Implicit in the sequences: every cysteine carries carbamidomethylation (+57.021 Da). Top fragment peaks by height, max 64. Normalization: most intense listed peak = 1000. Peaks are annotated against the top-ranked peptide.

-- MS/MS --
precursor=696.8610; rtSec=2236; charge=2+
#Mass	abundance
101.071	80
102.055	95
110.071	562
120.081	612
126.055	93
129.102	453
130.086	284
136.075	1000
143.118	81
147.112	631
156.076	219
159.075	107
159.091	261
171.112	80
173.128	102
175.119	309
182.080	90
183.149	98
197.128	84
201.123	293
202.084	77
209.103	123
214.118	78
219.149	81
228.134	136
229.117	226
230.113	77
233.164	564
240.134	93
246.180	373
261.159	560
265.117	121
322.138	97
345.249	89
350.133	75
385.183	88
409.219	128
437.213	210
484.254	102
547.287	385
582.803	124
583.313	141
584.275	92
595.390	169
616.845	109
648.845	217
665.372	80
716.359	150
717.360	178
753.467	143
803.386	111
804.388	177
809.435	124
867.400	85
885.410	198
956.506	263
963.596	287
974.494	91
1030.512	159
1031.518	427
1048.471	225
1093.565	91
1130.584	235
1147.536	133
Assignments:
y1 147.112
y2 246.180
y3 345.249
y7 809.435
y8 956.506
y9 1093.565
y9²⁺ 547.287
y10²⁺ 582.803
b2 229.117
b4 437.213
b5 584.275
b8 885.410
b9 1048.471
b10 1147.536
y1-H2O 129.102
y1-NH3 130.086
b8-H2O 867.400
a2 201.123
a4 409.219
int(AH) 209.103
imm. E 102.055
imm. H 110.071
imm. F 120.081
imm. Y 136.075
Hits:
  DLAHFETAYVVK (confidence 99%)
Formula: C65H97N15O19

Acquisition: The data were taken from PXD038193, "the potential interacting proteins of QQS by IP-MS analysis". The analysed material came from Arabidopsis thaliana. Conditions of this sample: material: anthers; time: flower stage 12-15; genotype: wild type; extract: anti-FLAG immunoprecipitation. The digesting enzyme was trypsin. Acquisition details: instrument LTQ, fragmentation HCD.